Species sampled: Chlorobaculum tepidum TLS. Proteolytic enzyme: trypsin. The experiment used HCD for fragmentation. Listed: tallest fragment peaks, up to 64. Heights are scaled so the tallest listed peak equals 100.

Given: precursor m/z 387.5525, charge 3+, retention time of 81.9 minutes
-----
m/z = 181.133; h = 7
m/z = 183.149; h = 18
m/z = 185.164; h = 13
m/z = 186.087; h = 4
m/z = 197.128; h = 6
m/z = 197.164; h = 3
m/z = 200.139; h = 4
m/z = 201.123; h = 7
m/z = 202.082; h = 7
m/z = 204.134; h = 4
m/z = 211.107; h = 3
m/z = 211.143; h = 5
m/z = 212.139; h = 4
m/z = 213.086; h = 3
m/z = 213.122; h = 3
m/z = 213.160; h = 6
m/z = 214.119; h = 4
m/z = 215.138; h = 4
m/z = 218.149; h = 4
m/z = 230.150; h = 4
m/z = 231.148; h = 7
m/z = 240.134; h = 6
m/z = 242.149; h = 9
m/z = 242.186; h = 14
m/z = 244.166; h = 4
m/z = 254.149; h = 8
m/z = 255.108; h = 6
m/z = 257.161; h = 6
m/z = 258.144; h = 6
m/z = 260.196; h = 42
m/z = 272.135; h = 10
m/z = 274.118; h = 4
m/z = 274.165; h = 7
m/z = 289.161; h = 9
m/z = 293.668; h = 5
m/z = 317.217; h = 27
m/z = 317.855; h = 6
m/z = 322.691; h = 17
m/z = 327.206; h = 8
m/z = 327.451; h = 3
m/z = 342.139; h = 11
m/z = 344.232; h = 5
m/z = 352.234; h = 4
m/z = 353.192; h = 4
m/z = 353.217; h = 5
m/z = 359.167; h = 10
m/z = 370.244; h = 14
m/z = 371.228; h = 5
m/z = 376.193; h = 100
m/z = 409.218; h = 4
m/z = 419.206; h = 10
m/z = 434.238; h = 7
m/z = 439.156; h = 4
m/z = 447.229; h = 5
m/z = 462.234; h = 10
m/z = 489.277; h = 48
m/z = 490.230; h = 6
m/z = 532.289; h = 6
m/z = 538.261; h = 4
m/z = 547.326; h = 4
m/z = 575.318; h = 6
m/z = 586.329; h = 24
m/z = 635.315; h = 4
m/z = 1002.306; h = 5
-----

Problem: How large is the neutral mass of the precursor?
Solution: 1159.636 Da, from (m/z − 1.00728) × 3.

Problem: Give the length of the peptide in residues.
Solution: 10 residues in total.

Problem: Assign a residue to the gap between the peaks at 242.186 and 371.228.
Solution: The separation is 129.042, consistent with glutamate (E) at residue mass 129.043.

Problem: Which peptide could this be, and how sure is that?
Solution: LKEGFPLSNR
Chance of being right: 0.99

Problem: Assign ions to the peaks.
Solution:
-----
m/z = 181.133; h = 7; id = n/a
m/z = 183.149; h = 18; id = n/a
m/z = 185.164; h = 13; id = n/a
m/z = 186.087; h = 4; id = n/a
m/z = 197.128; h = 6; id = n/a
m/z = 197.164; h = 3; id = n/a
m/z = 200.139; h = 4; id = n/a
m/z = 201.123; h = 7; id = n/a
m/z = 202.082; h = 7; id = n/a
m/z = 204.134; h = 4; id = n/a
m/z = 211.107; h = 3; id = n/a
m/z = 211.143; h = 5; id = n/a
m/z = 212.139; h = 4; id = n/a
m/z = 213.086; h = 3; id = n/a
m/z = 213.122; h = 3; id = n/a
m/z = 213.160; h = 6; id = n/a
m/z = 214.119; h = 4; id = n/a
m/z = 215.138; h = 4; id = n/a
m/z = 218.149; h = 4; id = n/a
m/z = 230.150; h = 4; id = n/a
m/z = 231.148; h = 7; id = n/a
m/z = 240.134; h = 6; id = n/a
m/z = 242.149; h = 9; id = n/a
m/z = 242.186; h = 14; id = b2
m/z = 244.166; h = 4; id = n/a
m/z = 254.149; h = 8; id = n/a
m/z = 255.108; h = 6; id = n/a
m/z = 257.161; h = 6; id = n/a
m/z = 258.144; h = 6; id = n/a
m/z = 260.196; h = 42; id = n/a
m/z = 272.135; h = 10; id = y2-NH3
m/z = 274.118; h = 4; id = n/a
m/z = 274.165; h = 7; id = n/a
m/z = 289.161; h = 9; id = y2
m/z = 293.668; h = 5; id = y5^2
m/z = 317.217; h = 27; id = n/a
m/z = 317.855; h = 6; id = n/a
m/z = 322.691; h = 17; id = n/a
m/z = 327.206; h = 8; id = n/a
m/z = 327.451; h = 3; id = n/a
m/z = 342.139; h = 11; id = n/a
m/z = 344.232; h = 5; id = n/a
m/z = 352.234; h = 4; id = n/a
m/z = 353.192; h = 4; id = n/a
m/z = 353.217; h = 5; id = b3-H2O
m/z = 359.167; h = 10; id = y3-NH3
m/z = 370.244; h = 14; id = n/a
m/z = 371.228; h = 5; id = b3
m/z = 376.193; h = 100; id = y3
m/z = 409.218; h = 4; id = n/a
m/z = 419.206; h = 10; id = n/a
m/z = 434.238; h = 7; id = n/a
m/z = 439.156; h = 4; id = n/a
m/z = 447.229; h = 5; id = n/a
m/z = 462.234; h = 10; id = internal KEGF
m/z = 489.277; h = 48; id = y4
m/z = 490.230; h = 6; id = n/a
m/z = 532.289; h = 6; id = n/a
m/z = 538.261; h = 4; id = n/a
m/z = 547.326; h = 4; id = a5
m/z = 575.318; h = 6; id = b5
m/z = 586.329; h = 24; id = y5
m/z = 635.315; h = 4; id = n/a
m/z = 1002.306; h = 5; id = n/a
-----

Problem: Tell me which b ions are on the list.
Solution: b2, b3 and b5.